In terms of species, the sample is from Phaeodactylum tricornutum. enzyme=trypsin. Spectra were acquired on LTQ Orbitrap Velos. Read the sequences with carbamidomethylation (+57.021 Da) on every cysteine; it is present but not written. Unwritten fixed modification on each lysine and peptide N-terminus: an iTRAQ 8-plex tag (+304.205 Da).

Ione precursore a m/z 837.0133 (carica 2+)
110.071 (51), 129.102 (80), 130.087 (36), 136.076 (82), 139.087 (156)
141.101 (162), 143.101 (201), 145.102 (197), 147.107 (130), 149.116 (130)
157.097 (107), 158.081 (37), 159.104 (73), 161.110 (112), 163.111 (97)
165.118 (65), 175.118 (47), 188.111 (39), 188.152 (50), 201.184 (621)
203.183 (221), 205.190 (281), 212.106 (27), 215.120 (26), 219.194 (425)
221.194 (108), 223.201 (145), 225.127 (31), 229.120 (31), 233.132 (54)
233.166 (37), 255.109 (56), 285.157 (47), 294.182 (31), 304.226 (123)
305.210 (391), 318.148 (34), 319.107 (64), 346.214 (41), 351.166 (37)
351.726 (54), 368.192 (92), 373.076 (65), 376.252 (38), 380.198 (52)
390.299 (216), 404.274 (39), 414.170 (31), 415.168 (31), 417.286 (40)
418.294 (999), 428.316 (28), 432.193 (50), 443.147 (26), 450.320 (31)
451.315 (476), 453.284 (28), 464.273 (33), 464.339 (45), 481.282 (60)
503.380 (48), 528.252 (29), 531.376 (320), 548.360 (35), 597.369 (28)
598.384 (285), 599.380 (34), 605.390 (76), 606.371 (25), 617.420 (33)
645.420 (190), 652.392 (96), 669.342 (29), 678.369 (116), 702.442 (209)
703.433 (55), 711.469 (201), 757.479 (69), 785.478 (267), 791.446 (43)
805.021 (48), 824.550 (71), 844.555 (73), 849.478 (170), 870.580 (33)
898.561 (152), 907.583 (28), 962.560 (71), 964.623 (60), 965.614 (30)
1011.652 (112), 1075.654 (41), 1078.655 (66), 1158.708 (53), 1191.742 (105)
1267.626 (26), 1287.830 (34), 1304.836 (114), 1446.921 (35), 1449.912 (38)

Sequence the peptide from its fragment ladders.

The precursor appears at m/z 837.0133 with charge 2+; its neutral mass is 1672.012 Da.

The y ladder begins at 19.018 (water plus a proton) and is read from the C-terminus:
y1 451.315: +432.297 = K(+304.21)
y2 598.384: +147.069 = F
y3 711.469: +113.085 = L/I
y4 824.550: +113.081 = L/I
Subtracting the last y ion from MH+: 848.47 = a gap that this step does not resolve

In the b series, reading runs from the N-terminus and begins at a proton (1.007):
b1 418.294: +417.287 = L/I with the terminal +304.21
b2 531.376: +113.082 = L/I
b3 645.420: +114.044 = N
b4 702.442: +57.022 = G
b5 849.478: +147.036 = M(+15.99)
b6 962.560: +113.082 = L/I
b7 1075.654: +113.094 = L/I
The last b ion falls 579.35 short of MH+ minus water, which corresponds to a mass that would fit F + K(+304.21), or K(+304.21) + M(+15.99)

ILNGM(+15.99)ILFK is the matched peptide, and its calculated mass is 1672.021 Da. The masses do not tell L from I, so that choice is not read from the ladders.

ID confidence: secure, 99%
Peak assignments:
mz,ion
418.294,b1
451.315,y1
305.210,whole tag
531.376,b2
598.384,y2
785.478,b5-CH4SO
390.299,a1
702.442,b4
711.469,y3
645.420,b3
849.478,b5
898.561,b6-CH4SO
1011.652,b7-CH4SO
1191.742,y8-CH4SO
824.550,y4
962.560,b6
1078.655,y7-CH4SO
319.107,int. NGM(+15.99)
1158.708,b8-CH4SO
503.380,a2
285.157,int. LNG
1075.654,b7
318.148,int. GM(+15.99)I
617.420,a3
907.583,y5-CH4SO